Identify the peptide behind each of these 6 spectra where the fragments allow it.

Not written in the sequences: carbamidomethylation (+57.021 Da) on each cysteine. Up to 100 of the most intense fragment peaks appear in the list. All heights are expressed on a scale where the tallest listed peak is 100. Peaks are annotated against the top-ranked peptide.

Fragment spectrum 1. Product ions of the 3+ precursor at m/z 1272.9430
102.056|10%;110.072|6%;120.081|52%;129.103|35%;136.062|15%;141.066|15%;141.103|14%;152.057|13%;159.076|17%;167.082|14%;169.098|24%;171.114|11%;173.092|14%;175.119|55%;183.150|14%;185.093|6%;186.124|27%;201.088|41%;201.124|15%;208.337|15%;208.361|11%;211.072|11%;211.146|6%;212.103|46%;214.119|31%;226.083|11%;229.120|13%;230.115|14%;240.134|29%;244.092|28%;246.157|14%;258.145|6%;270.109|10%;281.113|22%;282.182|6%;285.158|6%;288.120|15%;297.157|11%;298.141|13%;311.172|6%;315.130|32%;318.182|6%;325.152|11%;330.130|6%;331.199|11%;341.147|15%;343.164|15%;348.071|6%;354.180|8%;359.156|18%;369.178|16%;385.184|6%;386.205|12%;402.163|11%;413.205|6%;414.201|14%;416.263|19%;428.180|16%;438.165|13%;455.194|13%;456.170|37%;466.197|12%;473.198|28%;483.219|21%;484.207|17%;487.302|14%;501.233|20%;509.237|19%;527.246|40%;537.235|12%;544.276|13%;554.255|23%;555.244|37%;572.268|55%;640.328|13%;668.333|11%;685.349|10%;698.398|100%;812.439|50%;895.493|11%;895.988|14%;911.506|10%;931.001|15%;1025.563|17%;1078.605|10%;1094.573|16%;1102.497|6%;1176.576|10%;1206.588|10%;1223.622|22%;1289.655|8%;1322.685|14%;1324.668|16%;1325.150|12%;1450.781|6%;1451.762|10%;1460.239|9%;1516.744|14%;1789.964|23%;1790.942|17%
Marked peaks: 175.119 [y1 +R], 246.157 [y2 +A], 416.263 [y4 +GL], 487.302 [y5 +A], 698.398 [y7 +PN], 812.439 [y8 +N], 911.506 [y9 +V], 1025.563 [y10 +N], 159.076 [b2 +AS], 230.115 [b3 +A], 359.156 [b4 +E], 473.198 [b5 +N], 572.268 [b6 +V], 685.349 [b7 +I], 1094.573 [y11-H3PO4], 1322.685 [y13-H3PO4], 1450.781 [y14-H3PO4], 1789.964 [y17-H3PO4], 895.493 [y17-H3PO4^2+], 931.001 [y18-H3PO4^2+], 1324.668 [y25-H3PO4^2+], 1516.744 [y29-H3PO4^2+], 141.066 [b2-H2O], 212.103 [b3-H2O], 341.147 [b4-H2O], 455.194 [b5-H2O], 456.170 [b5-NH3], 554.255 [b6-H2O], 555.244 [b6-NH3], 668.333 [b7-NH3], 1223.622 [b13-H2O], 544.276 [a6], 141.103 [int(AP-CO)], 169.098 [int(AP)], 171.114 [int(VA)], 173.092 [int(AT)], 183.150 [int(PL-CO)], 186.124 [int(NV-CO)], 201.088 [int(AE)], 201.124 [int(VE-CO)], 211.146 [int(PL)], 214.119 [int(NV)], 226.083 [int(EN-H2O)], 229.120 [int(VE)], 240.134 [int(EK-H2O)], 244.092 [int(EN)], 258.145 [int(EK)], 270.109 [int(SAE-H2O)], 282.182 [int(APL)], 285.158 [int(ING)], 288.120 [int(SAE)], 298.141 [int(EAP)], 311.172 [int(VNP)], 315.130 [int(AEN)], 325.152 [int(ENV-H2O)], 343.164 [int(ENV)], 385.184 [int(NGNV)], 386.205 [int(NVAT)], 402.163 [int(SAEN)], 414.201 [int(AENV)], 102.056 [imm E], 895.988 [y17-H3PO4^2+ M+1]
Assignment: ASAENVINGNVATDEEIEAPLEKVES(ph)NVNPNAGLAR isolated at M+2
Assignment confidence: very likely
Lower-ranked matches: ASAENVIN(deam)GNVATDEEIEAPLEKVES(ph)NVNPNAGLAR isolated at M+1 (long shot)
A deamidated peptide is hard to tell from a heavier isotope of the unmodified one.

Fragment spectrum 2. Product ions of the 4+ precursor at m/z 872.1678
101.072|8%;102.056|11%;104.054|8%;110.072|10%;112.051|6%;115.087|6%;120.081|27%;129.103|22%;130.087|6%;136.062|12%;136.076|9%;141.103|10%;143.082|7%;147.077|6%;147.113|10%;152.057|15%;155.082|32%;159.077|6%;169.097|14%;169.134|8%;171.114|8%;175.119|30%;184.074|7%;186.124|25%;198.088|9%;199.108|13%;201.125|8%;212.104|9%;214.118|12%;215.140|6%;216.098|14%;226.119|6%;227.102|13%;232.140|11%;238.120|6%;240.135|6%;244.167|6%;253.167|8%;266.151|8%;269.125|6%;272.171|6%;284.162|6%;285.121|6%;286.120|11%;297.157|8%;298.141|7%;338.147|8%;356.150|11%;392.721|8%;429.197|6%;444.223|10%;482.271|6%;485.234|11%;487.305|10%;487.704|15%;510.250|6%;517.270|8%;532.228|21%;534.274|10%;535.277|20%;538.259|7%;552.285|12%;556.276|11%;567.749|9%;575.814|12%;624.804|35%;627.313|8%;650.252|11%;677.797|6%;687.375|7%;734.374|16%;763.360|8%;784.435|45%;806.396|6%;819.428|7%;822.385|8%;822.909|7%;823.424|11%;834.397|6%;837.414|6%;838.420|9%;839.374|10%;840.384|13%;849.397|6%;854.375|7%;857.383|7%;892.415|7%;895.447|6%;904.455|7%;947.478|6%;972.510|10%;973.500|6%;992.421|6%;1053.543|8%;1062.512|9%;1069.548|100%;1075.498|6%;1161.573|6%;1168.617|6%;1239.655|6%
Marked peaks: 175.119 [y1 +R], 487.305 [y4 +AIQ], 687.375 [y6 +AE], 784.435 [y7 +P], 392.721 [y7^2+], 972.510 [y9 +GM], 1069.548 [y10 +P], 535.277 [y10^2+], 1168.617 [y11 +V], 1239.655 [y12 +A], 650.252 [b6], 992.421 [b10], 575.814 [y11-H2O^2+], 819.428 [y16-NH3^2+], 552.285 [b6-H3PO4], 837.414 [b9-H3PO4], 198.088 [int(SGA-H2O)], 214.118 [int(AAA)], 216.098 [int(SGA)], 240.135 [int(AAP)], 269.125 [int(PNG)], 298.141 [int(PAE)], 485.234 [int(PTSGAA)], 101.072 [imm Q], 102.056 [imm E], 104.054 [imm M], 838.420 [b9-H3PO4 M+1]
Assignment: NGTT(ph)PVPTSGAAAAPNGTGAGSNTLAVPGMPAEAIQR isolated at M+1
Assignment confidence: toss-up
Lower-ranked matches: NGTT(ph)PVPTSGAAAAPN(deam)GTGAGSNTLAVPGMPAEAIQR (long shot); NGT(ph)TPVPTSGAAAAPNGTGAGSNTLAVPGMPAEAIQR isolated at M+1 (long shot); NGTT(ph)PVPTSGAAAAPNGTGAGSN(deam)TLAVPGMPAEAIQR (long shot)

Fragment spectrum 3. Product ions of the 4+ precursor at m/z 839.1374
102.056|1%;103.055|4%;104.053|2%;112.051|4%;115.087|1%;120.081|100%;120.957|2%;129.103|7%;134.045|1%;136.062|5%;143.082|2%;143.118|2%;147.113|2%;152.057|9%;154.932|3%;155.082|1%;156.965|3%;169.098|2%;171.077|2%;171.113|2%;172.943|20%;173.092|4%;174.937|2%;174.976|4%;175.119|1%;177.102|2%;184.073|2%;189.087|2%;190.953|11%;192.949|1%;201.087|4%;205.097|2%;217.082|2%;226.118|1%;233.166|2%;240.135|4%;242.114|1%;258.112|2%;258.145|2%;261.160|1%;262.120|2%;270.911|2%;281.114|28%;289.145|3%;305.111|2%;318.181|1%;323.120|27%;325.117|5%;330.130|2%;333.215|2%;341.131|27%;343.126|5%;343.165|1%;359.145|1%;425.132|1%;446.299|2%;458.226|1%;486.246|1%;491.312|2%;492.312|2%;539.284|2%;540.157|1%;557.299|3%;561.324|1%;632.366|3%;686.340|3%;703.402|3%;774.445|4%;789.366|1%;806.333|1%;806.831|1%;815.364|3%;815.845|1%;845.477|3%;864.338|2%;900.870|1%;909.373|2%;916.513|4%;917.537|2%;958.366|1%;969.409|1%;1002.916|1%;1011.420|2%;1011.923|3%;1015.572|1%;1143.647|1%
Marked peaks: 147.113 [y1 +K], 333.215 [y3 +SV], 446.299 [y4 +L], 561.324 [y5 +D], 632.366 [y6 +A], 703.402 [y7 +A], 774.445 [y8 +A], 845.477 [y9 +A], 916.513 [y10 +A], 1015.572 [y11 +V], 1143.647 [y13 +GA], 189.087 [b2 +ST], 129.103 [y1-H2O], 171.077 [b2-H2O], 258.112 [b3-H2O], 102.056 [imm E], 120.081 [imm F]
Assignment: STSEST(ph)PTPTT(ph)PAFAATATSAAGAVAAAAADLSVK isolated at M+1
Assignment confidence: long shot
Lower-ranked matches: STS(ph)ESTPTPTT(ph)PAFAATATSAAGAVAAAAADLSVK isolated at M+1 (long shot); STSESTPT(ph)PTT(ph)PAFAATATSAAGAVAAAAADLSVK isolated at M+1 (long shot); STSES(ph)TPTPTT(ph)PAFAATATSAAGAVAAAAADLSVK isolated at M+1 (long shot)
Localization is not certain.

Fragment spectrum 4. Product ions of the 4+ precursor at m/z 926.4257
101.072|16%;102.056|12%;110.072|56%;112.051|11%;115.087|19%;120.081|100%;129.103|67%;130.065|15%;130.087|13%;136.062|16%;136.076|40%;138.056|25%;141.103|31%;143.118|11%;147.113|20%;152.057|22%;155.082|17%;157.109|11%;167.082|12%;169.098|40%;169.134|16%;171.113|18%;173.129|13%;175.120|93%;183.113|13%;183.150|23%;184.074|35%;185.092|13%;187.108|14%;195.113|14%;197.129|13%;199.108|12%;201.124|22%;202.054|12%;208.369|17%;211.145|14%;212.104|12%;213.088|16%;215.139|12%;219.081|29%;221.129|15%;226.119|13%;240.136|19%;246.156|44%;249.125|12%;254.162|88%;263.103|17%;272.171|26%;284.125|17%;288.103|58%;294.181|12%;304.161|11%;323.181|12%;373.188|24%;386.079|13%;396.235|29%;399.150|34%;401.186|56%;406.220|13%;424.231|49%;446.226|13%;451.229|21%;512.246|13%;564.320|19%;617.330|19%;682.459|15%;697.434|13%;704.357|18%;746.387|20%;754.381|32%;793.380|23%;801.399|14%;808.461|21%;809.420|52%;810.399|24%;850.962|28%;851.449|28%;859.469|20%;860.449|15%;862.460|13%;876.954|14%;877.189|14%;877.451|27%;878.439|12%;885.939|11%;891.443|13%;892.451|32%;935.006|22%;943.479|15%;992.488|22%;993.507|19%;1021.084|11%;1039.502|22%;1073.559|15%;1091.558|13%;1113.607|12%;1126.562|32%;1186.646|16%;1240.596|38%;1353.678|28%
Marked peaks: 175.120 [y1 +R], 246.156 [y2 +A], 617.330 [y5 +EIE], 754.381 [y6 +H], 891.443 [y7 +H], 446.226 [y7^2+], 992.488 [y8 +T], 1091.558 [y9 +V], 704.357 [y13^2+], 810.399 [y15^2+ +PD], 1039.502 [y19^2+], 254.162 [b2 +RP], 157.109 [y1-H2O], 1073.559 [y9-H2O], 801.399 [y15-H2O^2+], 323.181 [b3-H3PO4], 424.231 [b4-H3PO4], 212.104 [int(PGG)], 102.056 [imm E], 110.072 [imm H], 892.451 [y7 M+1]
Assignment: RPS(ph)TPGGRPIPM(ox)T(ph)VVEETPDSTGAVTHHEIEAR isolated at M+2
Assignment confidence: long shot
Lower-ranked matches: RPST(ph)PGGRPIPM(ox)T(ph)VVEETPDSTGAVTHHEIEAR isolated at M+2 (long shot); RPS(ph)TPGGRPIPM(ox)TVVEET(ph)PDSTGAVTHHEIEAR isolated at M+2 (long shot); RPS(ph)T(ph)PGGRPIPM(ox)TVVEETPDSTGAVTHHEIEAR isolated at M+2 (long shot)
Localization is not certain.

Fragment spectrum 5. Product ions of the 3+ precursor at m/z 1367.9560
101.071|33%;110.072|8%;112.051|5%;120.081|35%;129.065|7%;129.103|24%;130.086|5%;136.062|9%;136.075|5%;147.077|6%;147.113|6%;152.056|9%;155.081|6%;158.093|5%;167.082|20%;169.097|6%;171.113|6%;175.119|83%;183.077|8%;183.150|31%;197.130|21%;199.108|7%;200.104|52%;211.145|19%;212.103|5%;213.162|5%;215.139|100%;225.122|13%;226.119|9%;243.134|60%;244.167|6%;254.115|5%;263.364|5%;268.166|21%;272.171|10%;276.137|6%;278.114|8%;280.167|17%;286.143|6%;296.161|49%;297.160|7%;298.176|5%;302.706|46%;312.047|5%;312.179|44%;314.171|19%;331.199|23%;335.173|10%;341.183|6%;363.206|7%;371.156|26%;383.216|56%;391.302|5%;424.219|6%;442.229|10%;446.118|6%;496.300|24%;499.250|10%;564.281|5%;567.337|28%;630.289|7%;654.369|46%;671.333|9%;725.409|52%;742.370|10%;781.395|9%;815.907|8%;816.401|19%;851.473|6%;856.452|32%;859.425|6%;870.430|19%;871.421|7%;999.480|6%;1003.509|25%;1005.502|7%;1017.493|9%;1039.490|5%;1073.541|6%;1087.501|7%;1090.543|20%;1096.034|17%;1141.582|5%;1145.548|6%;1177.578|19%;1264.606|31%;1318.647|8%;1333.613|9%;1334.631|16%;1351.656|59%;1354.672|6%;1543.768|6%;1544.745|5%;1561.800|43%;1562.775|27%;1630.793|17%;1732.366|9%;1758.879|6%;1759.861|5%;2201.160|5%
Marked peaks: 175.119 [y1 +R], 312.179 [y2 +H], 383.216 [y3 +A], 496.300 [y4 +L], 567.337 [y5 +A], 654.369 [y6 +S], 725.409 [y7 +A], 363.206 [y7^2+], 856.452 [y8 +M], 1003.509 [y9 +F], 1090.543 [y10 +S], 1177.578 [y11 +S], 1264.606 [y12 +S], 1351.656 [y13 +S], 1561.800 [y15 +PI], 781.395 [y15^2+], 243.134 [b2 +EI], 314.171 [b3 +A], 442.229 [b4 +Q], 158.093 [y1-NH3], 1543.768 [y15-H2O], 1544.745 [y15-NH3], 1630.793 [y16-H3PO4], 815.907 [y16-H3PO4^2+], 1758.879 [y17-H3PO4], 1087.501 [y20-H2O^2+], 1096.034 [y21-H3PO4^2+], 225.122 [b2-H2O], 296.161 [b3-H2O], 424.219 [b4-H2O], 215.139 [a2], 1334.631 [precursor-H3PO4^3+], 171.113 [int(PT-CO)], 183.150 [int(PI-CO)], 199.108 [int(PT)], 200.104 [int(AQ)], 211.145 [int(PI)], 226.119 [int(QP)], 276.137 [int(QF)], 280.167 [int(PIS-H2O)], 298.176 [int(PIS)], 371.156 [int(PTGD)], 499.250 [int(PTGDK)], 101.071 [imm Q], 110.072 [imm H], 120.081 [imm F]
Assignment: EIAQPTGDKT(ph)AAQFSVSPSTFQS(ph)PISSSSFMASALAHR isolated at M+2
Assignment confidence: toss-up
Lower-ranked matches: EIAQPT(ph)GDKTAAQFSVSPSTFQS(ph)PISSSSFMASALAHR isolated at M+2 (long shot); EIAQPTGDKTAAQFSVS(ph)PSTFQS(ph)PISSSSFMASALAHR isolated at M+2 (long shot); EIAQPTGDKTAAQFS(ph)VSPSTFQS(ph)PISSSSFMASALAHR isolated at M+2 (long shot)
Localization is not certain.

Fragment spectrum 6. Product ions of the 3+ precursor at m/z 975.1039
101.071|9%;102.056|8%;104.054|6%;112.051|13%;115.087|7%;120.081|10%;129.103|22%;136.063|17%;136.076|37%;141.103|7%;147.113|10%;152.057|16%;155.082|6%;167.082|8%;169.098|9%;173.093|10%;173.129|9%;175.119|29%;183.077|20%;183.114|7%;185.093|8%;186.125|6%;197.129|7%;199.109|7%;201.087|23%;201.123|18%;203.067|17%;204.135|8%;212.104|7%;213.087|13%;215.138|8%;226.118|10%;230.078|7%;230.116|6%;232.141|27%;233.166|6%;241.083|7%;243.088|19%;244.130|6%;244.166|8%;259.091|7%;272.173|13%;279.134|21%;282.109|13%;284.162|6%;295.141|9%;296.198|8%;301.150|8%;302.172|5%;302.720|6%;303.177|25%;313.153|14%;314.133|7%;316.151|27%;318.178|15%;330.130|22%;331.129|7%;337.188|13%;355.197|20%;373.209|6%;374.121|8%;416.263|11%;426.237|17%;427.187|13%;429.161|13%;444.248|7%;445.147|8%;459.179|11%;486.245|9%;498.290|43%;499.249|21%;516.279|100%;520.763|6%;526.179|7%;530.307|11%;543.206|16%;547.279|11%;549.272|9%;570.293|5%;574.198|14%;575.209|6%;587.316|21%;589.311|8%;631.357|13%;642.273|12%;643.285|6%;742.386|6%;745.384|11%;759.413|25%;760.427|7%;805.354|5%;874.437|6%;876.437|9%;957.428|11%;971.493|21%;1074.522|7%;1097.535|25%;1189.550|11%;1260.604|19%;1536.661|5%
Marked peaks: 175.119 [y1 +R], 232.141 [y2 +G], 303.177 [y3 +A], 416.263 [y4 +L], 530.307 [y5 +N], 631.357 [y6 +T], 759.413 [y7 +Q], 874.437 [y8 +D], 971.493 [y9 +P], 486.245 [y9^2+], 201.123 [b2 +IS], 742.386 [y7-NH3], 520.763 [y10-H3PO4^2+], 1097.535 [y11-H3PO4], 549.272 [y11-H3PO4^2+], 1260.604 [y12-H3PO4], 183.114 [b2-H2O], 296.198 [b3-H2O], 173.129 [a2], 212.104 [int(AAS-H2O)], 226.118 [int(TAA-H2O)], 230.116 [int(AAS)], 244.130 [int(TAA)], 284.162 [int(SIT-H2O)], 302.172 [int(SIT)], 314.133 [int(PDT)], 373.209 [int(SITA)], 429.161 [int(PDTD)], 543.206 [int(PDTDN)], 642.273 [int(PDTDNV)], 101.071 [imm Q], 136.076 [imm Y]
Assignment: ISITAASDYPDTDNVYGS(ph)PDQTNLAGR isolated at M+2
Assignment confidence: near certain

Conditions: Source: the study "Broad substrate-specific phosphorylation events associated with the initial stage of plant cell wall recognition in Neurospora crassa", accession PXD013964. The origin of the sample is Neurospora crassa. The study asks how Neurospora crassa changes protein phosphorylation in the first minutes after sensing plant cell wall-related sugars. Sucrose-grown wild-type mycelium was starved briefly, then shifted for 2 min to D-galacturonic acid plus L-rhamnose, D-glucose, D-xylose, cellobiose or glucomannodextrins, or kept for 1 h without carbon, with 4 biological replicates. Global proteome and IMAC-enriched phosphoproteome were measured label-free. The protein sample was treated with trypsin for digestion. Instrument = Q Exactive.